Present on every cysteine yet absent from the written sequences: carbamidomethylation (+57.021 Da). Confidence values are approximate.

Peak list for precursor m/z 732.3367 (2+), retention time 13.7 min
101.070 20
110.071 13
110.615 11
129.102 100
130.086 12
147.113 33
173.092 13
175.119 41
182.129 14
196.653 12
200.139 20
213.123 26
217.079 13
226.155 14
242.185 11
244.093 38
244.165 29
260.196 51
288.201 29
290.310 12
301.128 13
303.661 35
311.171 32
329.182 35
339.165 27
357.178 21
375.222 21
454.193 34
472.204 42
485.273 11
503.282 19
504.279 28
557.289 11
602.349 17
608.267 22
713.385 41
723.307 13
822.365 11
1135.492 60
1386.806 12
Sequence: KAEPSEVDM[Dioxidation]NSPK
Probability correct: 85%
Competing matches: none of these - 15%
Modifications: dioxidation on M9
Chemical formula: C59H98N16O25S
Mass error: -1.5 ppm
Intensity explained: 37%
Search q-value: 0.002
Source protein: Nucleolar RNA helicase 2 (DDX21, Q9NR30)
Position in protein: 61-73
Organism: Homo sapiens
Precursor neutral mass: 1462.659 Da
Stretches of unproven order: K1-A2, P4-E6, V7-D8, M9-S11
Fragment annotation:
129.102 → y1-H2O
1135.492 → y10
329.182 → b3
147.113 → y1
311.171 → b3-H2O
244.165 → y2
608.267 → y5
200.139 → b2
226.155 → y2-H2O
182.129 → b2-H2O
130.086 → y1-NH3
822.365 → y7

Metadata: Species in the dataset: Caenorhabditis elegans and Homo sapiens. Protease: trypsin. Instrument used: Q Exactive HF. Fragmentation used: HCD.